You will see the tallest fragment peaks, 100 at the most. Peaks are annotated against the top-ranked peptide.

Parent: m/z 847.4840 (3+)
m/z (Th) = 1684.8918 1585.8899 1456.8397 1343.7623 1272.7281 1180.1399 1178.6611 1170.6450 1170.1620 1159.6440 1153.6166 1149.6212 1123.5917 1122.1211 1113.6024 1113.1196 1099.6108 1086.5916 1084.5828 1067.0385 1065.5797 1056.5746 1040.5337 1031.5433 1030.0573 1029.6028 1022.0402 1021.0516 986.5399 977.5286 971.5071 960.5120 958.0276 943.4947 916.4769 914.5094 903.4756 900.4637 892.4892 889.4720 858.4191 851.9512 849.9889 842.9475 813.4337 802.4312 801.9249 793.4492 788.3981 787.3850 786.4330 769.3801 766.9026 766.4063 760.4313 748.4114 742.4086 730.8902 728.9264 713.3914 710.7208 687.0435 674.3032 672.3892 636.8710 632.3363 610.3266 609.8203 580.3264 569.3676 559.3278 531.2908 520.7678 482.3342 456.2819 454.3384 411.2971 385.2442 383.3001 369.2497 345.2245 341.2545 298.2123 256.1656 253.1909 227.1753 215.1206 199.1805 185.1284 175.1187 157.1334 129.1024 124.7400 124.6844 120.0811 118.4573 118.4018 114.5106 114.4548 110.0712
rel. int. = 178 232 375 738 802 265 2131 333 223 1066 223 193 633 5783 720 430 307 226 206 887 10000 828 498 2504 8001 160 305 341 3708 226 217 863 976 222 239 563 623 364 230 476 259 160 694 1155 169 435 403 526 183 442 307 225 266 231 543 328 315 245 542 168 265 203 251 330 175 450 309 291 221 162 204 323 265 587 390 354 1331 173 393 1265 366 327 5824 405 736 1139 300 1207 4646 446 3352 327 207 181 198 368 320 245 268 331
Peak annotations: 175.1187 (y1); 345.2245 (y3); 531.2908 (y5); 632.3363 (y6); 760.4313 (y7); 889.4720 (y8); 960.5120 (y9); 1031.5433 (y10); 1159.6440 (y11); 580.3264 (y11 2+); 1272.7281 (y12); 636.8710 (y12 2+); 1343.7623 (y13); 672.3892 (y13 2+); 1456.8397 (y14); 728.9264 (y14 2+); 1585.8899 (y15); 793.4492 (y15 2+); 849.9889 (y16 2+); 914.5094 (y17 2+); 958.0276 (y18 2+); 986.5399 (y19 2+); 1030.0573 (y20 2+); 1065.5797 (y21 2+); 1122.1211 (y22 2+); 748.4114 (y22 3+); 1178.6611 (y23 2+); 185.1284 (b2); 298.2123 (b3); 411.2971 (b4); 482.3342 (b5); 569.3676 (b6); 1084.5828 (b11); 943.4947 (y9-NH3); 977.5286 (y19-H2O 2+); 1021.0516 (y20-H2O 2+); 1056.5746 (y21-H2O 2+); 1113.1196 (y22-H2O 2+); 1113.6024 (y22-NH3 2+); 157.1334 (a2); 383.3001 (a4); 454.3384 (a5); 199.1805 (int. II-CO); 227.1753 (int. II); 385.2442 (int. ILAS)
Best match: AIILASGSELELALKAAEKTGEGIR
Probability: 0.99
Elemental formula: C111H194N30O37 | Theoretical neutral mass: 2539.4221 Da | Mass error: +3.2 ppm | Share of listed intensity explained: 78% | Bonds covered: 21 of 24 | Source protein: Transketolase (Amuc_0530, B2UNZ8) | Location: 567-591
Likely interfering peptide: ALLNFGHTIGHGIEAAVPYGTILHGEAVALGMR/4 at m/z 847.20, with 559.3278 (b5); 903.4756 (y9); 1040.5337 (y10); 1153.6166 (y11); 1684.8918 (y16)

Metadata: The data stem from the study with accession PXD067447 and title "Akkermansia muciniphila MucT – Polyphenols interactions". Sampled organism(s): Akkermansia muciniphila ATCC BAA-835. Experimental condition: strain: MucT (ATCC BAA-835); material: cells; medium: basal medium; treatment: vehicle control; time: 21 h. Enzymatic digestion was performed using trypsin. Recorded with HCD fragmentation (instrument: Orbitrap Exploris 480).